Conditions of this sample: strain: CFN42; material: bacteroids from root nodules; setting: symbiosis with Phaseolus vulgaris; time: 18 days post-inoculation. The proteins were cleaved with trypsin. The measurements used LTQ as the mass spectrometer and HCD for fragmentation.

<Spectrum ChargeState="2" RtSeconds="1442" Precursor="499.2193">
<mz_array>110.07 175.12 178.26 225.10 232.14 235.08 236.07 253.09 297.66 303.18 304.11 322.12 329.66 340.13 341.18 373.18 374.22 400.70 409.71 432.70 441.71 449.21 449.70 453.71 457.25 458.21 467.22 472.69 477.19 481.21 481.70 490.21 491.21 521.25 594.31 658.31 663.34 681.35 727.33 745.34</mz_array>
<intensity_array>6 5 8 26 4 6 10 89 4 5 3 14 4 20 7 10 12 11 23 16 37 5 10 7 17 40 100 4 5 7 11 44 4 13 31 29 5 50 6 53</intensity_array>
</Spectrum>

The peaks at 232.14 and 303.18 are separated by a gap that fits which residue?
The residue matching the gap of 71.04 is alanine (A), residue mass 71.04.

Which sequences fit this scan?
DHSHM(+15.99)AAGR (very high, 99%)

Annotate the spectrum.
imm. H 110.07 | y1 175.12 | a2 225.10 | y2 232.14 | b2-H2O 235.08 | b2 253.09 | y6-CH4SO 2+ 297.66 | y3 303.18 | b3-H2O 322.12 | y6 2+ 329.66 | b3 340.13 | y7-CH4SO 2+ 341.18 | y7 2+ 373.18 | y4 374.22 | y8-CH4SO 2+ 409.71 | y8-H2O 2+ 432.70 | y8 2+ 441.71 | y5-CH4SO 457.25 | precursor-CH4SO 2+ 467.22 | b4 477.19 | precursor-H2O 2+ 490.21 | y5 521.25 | y6-CH4SO 594.31 | y6 658.31 | y7-CH4SO 681.35 | y7-H2O 727.33 | y7 745.34

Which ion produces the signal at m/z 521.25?
The peak at m/z 521.25 is assigned to y5, which represents the last 5 residues (MAAGR), charge 1+.